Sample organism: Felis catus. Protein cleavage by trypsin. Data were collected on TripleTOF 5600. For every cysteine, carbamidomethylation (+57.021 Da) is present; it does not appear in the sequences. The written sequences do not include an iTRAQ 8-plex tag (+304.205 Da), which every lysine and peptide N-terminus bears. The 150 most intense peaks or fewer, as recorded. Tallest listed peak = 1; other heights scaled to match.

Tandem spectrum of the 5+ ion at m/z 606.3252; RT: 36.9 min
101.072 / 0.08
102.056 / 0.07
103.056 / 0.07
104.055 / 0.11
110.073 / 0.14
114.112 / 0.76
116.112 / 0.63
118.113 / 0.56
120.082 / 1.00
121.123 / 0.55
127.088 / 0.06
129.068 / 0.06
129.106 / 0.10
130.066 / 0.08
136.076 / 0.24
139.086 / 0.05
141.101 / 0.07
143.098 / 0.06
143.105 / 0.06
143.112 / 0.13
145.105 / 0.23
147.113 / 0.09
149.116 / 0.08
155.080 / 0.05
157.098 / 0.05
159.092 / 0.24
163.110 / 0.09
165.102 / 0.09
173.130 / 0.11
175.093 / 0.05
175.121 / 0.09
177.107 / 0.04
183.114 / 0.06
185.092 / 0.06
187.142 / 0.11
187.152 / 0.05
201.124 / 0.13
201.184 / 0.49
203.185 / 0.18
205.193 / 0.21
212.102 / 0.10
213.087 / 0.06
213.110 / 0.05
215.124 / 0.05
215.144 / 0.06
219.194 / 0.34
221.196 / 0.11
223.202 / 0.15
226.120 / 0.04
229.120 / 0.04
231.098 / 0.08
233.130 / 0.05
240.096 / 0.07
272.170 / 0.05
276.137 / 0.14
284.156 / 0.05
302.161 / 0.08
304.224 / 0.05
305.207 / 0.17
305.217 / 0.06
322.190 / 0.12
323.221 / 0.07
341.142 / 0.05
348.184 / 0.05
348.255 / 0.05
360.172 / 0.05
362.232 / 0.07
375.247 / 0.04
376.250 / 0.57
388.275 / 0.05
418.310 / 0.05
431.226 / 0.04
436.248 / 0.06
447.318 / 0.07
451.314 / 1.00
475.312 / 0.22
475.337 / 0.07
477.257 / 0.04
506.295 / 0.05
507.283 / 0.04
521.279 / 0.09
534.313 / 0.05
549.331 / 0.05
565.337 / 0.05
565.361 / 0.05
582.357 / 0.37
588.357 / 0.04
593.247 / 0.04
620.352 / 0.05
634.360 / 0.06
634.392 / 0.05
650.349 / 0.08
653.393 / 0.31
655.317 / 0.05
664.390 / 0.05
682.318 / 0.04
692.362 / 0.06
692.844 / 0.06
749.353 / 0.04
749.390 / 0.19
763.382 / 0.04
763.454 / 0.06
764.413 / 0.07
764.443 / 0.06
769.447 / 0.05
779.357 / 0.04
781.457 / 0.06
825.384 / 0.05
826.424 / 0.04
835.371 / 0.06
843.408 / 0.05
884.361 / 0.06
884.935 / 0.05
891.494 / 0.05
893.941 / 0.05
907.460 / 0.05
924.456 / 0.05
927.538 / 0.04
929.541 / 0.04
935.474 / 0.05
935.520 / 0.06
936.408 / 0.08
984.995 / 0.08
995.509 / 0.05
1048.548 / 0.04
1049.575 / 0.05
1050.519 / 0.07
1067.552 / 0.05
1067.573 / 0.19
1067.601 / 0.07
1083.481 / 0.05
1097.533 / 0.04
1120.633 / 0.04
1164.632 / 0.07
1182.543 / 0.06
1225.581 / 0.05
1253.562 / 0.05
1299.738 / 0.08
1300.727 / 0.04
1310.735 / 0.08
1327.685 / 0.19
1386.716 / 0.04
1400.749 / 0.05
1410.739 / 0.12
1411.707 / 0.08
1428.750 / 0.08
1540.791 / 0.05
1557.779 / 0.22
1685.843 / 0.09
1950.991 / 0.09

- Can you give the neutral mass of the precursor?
  That works out to 3026.590 Da: (m/z − 1.00728) × 5.

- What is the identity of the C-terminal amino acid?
  K, lysine.

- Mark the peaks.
  451.314  y1
114.112  reporter
116.112  reporter
376.250  b1
118.113  reporter
121.123  reporter
582.357  y2
653.393  y3
136.076  imm. Y
475.312  b2
1557.779  b11
1067.573  b7
1327.685  b9
1410.739  b10-H2O
104.055  imm. M
1685.843  b12
984.995  b15-H2O^2
1411.707  b10-NH3
101.072  imm. Q
1428.750  b10
764.413  y4-NH3
447.318  a2
1164.632  b8
935.520  b6-NH3
781.457  y4
1049.575  b7-H2O
1400.749  a10
565.337  y2-NH3
893.941  b13^2
843.408  b12^2
348.255  a1
884.935  b13-H2O^2

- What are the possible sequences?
  AVTGYRDPYTEQTISLFQAMK
How sure: secure

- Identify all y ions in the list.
  y1, y2, y3 and y4.